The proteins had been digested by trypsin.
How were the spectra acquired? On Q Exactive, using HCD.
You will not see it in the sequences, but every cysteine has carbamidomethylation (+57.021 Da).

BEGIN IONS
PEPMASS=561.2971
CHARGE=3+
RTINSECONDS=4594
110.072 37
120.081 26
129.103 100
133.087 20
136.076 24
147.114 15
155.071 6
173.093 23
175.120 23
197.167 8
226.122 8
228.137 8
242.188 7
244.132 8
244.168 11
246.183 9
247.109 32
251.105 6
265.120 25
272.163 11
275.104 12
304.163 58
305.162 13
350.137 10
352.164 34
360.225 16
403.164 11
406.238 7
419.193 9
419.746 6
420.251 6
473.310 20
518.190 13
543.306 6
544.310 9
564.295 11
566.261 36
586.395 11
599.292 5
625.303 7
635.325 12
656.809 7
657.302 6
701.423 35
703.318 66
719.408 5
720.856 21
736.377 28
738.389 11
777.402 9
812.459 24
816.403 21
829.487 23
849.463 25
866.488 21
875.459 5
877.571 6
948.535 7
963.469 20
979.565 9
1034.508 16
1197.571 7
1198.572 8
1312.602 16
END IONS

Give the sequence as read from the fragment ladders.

The precursor ion (m/z 561.2971, charge 3+) has a neutral mass of 1680.869 Da.

y ions read from the C-terminal end; the starting point is water plus a proton (19.018):
y1 175.120: +156.102 = R
y2 304.163: +129.043 = E
y3 419.193: +115.030 = D
y4 566.261: +147.068 = F
y5 703.318: +137.057 = H
y6 816.403: +113.085 = L/I
y7 963.469: +147.066 = F
y8 1034.508: +71.039 = A
y9 1197.571: +163.063 = Y
y10 1312.602: +115.031 = D
Whole peptide (MH+) minus the last y ion: 369.27 = a gap, left open

Start at 1.007 (a proton) and follow the b series from the N-terminus:
b2 242.188: +241.181 = a gap, perhaps K + L/I
b(n) 719.408: +477.220 = a gap, left open
b(n) 866.488: +147.080 = F
b(n) 979.565: +113.077 = L/I

Given the precursor mass, the b ion at 242.188 and the y ion at 1312.602 break bonds that are 128.09 apart: K

Sequence with mass gaps: <241.181>KDYAFLHFDER. L is written for L/I.

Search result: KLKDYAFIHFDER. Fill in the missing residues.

241.181 Da is KL, whose residues add up to 241.179.
Peptide mass: 1680.862 Da (calculated).

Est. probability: 0.99
Fragment annotation: 175.120 is y1 +R, 304.163 is y2 +E, 419.193 is y3 +D, 566.261 is y4 +F, 703.318 is y5 +H, 352.164 is y5++, 816.403 is y6 +I, 963.469 is y7 +F, 1034.508 is y8 +A, 1197.571 is y9 +Y, 599.292 is y9++, 1312.602 is y10 +D, 656.809 is y10++, 720.856 is y11++ +K, 777.402 is y12++ +L, 242.188 is b2 +KL, 719.408 is b6, 866.488 is b7 +F, 979.565 is b8 +I, 849.463 is b7-NH3, 244.132 is KD internal, 350.137 is DYA internal, 110.072 is immonium H, 120.081 is immonium F, 136.076 is immonium Y, 1198.572 is y9 iso1